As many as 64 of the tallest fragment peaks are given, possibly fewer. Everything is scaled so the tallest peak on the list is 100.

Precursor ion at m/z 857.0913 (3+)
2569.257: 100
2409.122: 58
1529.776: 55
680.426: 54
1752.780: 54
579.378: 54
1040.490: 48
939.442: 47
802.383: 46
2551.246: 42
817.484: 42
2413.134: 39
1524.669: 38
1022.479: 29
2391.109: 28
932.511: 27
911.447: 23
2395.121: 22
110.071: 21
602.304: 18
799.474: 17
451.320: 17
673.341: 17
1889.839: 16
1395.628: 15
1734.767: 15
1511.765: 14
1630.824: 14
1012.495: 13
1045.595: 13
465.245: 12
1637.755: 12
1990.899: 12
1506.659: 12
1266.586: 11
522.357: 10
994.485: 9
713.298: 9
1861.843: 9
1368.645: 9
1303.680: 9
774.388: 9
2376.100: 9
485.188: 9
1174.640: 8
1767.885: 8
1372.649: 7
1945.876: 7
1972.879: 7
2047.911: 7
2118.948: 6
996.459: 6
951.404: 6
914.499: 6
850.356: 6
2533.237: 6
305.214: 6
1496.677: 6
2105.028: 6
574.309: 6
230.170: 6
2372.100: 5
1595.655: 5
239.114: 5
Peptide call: (+304.21)-C(+57.02)HAEHTPEEEIDHTGAK(+304.21), 0.99
Modified residues: a TMTpro tag on the N-terminus, carbamidomethylation on C1 and a TMTpro tag on K17
Mass error: -0.1 ppm
Matched intensity: 79%
Protein match: Heat shock 70 kDa protein 4L (Hspa4l, F7F2F3)
Order not shown by the fragments: P7-E8
Ions assigned:
- p, 2569.257
- y11, 1529.776
- y4, 680.426
- b12, 1752.780
- y3, 579.378
- b6, 1040.490
- b5, 939.442
- b4, 802.383
- y5, 817.484
- b10, 1524.669
- b6-H2O, 1022.479
- y6, 932.511
- a5, 911.447
- imm. H, 110.071
- b2, 602.304
- y5-H2O, 799.474
- y1, 451.320
- b3, 673.341
- b13, 1889.839
- b9, 1395.628
- b12-H2O, 1734.767
- y11-H2O, 1511.765
- y12, 1630.824
- a6, 1012.495
- y7, 1045.595
- b1, 465.245
- b11, 1637.755
- b14, 1990.899
- b10-H2O, 1506.659
- b8, 1266.586
- y2, 522.357
- internal PEEEID, 713.298
- a13, 1861.843
- y9, 1303.680
- a4, 774.388
- internal PEEE, 485.188
- y8, 1174.640
- y13, 1767.885
- b14-H2O, 1972.879
- b15, 2047.911
- b16, 2118.948
- y6-H2O, 914.499
- cleaved tag, 305.214
- a10, 1496.677
- y16, 2105.028
- a2, 574.309
- internal HT, 239.114

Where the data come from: The analysed material came from Rattus norvegicus. The sample: material: hippocampus; time: aged (70 weeks old at start); tmt mix: ethanol gavage and water gavage rats; fraction: 8. Digestion was done with trypsin. The peptides were measured on Q Exactive HF.